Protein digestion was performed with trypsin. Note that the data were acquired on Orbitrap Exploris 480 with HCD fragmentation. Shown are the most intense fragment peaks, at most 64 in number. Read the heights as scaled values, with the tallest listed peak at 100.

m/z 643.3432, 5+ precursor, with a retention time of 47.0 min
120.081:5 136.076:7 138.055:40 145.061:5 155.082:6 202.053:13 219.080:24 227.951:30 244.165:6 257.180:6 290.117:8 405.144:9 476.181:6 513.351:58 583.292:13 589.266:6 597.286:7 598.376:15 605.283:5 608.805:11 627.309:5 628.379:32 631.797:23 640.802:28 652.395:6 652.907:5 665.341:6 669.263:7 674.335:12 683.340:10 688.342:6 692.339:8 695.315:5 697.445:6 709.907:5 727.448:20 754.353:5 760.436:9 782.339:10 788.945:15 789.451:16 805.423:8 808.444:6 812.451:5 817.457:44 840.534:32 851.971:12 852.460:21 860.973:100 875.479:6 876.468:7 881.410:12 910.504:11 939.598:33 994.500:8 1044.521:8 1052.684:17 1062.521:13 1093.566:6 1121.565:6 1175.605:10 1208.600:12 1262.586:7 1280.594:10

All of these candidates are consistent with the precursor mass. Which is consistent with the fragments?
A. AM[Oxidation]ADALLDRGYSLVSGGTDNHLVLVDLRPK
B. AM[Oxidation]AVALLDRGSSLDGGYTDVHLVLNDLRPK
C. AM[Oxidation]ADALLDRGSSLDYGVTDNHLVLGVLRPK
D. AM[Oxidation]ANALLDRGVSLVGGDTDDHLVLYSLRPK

Answer: A

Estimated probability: 0.99
Explained peaks: 244.17 -> y2; 513.35 -> y4; 257.18 -> y4++; 628.38 -> y5; 727.45 -> y6; 840.53 -> y7; 939.60 -> y8; 1052.68 -> y9; 652.40 -> y11++; 709.91 -> y12++; 760.44 -> y13++; 788.95 -> y14++; 817.46 -> y15++; 860.97 -> y16++; 910.50 -> y17++; 875.48 -> y24+++; 219.08 -> b2; 290.12 -> b3; 405.14 -> b4; 476.18 -> b5; 589.27 -> b6; 597.29 -> b11++; 1280.59 -> b12; 640.80 -> b12++; 808.44 -> y15-H2O++; 851.97 -> y16-H2O++; 852.46 -> y16-NH3++; 155.08 -> b2-CH4SO; 1262.59 -> b12-H2O; 631.80 -> b12-H2O++; 688.34 -> b13-H2O++; 145.06 -> SG internal; 136.08 -> imm Y; 789.45 -> y14++ 13C